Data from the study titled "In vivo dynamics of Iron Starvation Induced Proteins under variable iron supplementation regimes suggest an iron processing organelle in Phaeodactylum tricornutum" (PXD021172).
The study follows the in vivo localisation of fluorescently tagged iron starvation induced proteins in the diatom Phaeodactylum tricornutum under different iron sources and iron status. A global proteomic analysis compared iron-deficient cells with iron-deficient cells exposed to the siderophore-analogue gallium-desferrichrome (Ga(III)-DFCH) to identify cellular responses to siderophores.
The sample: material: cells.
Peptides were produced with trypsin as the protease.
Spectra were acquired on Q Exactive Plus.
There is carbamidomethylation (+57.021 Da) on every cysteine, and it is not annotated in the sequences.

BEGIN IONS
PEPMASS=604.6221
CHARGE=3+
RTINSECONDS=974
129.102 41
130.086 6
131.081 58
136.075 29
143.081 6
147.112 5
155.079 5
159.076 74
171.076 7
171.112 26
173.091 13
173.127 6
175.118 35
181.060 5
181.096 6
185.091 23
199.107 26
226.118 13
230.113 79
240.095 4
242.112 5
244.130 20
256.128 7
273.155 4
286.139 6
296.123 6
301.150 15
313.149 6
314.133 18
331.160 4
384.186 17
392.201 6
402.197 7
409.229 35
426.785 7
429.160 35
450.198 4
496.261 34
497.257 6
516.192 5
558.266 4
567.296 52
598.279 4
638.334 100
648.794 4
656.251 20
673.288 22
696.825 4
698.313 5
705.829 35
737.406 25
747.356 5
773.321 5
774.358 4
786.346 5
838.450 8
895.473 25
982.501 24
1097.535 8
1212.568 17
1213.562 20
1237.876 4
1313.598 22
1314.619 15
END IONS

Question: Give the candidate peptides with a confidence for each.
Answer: SAAATPTDDSGTVAASPHR (0.99)

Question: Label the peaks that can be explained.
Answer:
a(2) 131.08
int AA 143.08
int AT-H2O 155.08
b(2) 159.08
int VA 171.11
int AT 173.09
y(1) 175.12
int TP-H2O 181.10
int SP 185.09
int TP 199.11
int AAT-H2O 226.12
b(3) 230.11
int AAT 244.13
int ASP 256.13
a(4) 273.16
int PTD-H2O 296.12
b(4) 301.15
int PTD 314.13
b(5)-H2O 384.19
y(3)-NH3 392.20
b(5) 402.20
y(3) 409.23
int PTDD 429.16
y(4) 496.26
int PTDDS 516.19
y(5) 567.30
y(6) 638.33
y(13)-NH3^2 648.79
y(14)-H2O^2 696.83
y(14)^2 705.83
y(7) 737.41
y(15)-H2O^2 747.36
y(8) 838.45
y(9) 895.47
y(10) 982.50
y(11) 1097.54
y(13) 1313.60

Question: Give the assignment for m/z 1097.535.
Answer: m/z 1097.535 is identified as y(11), representing the last 11 residues (DSGTVAASPHR), charge 1+.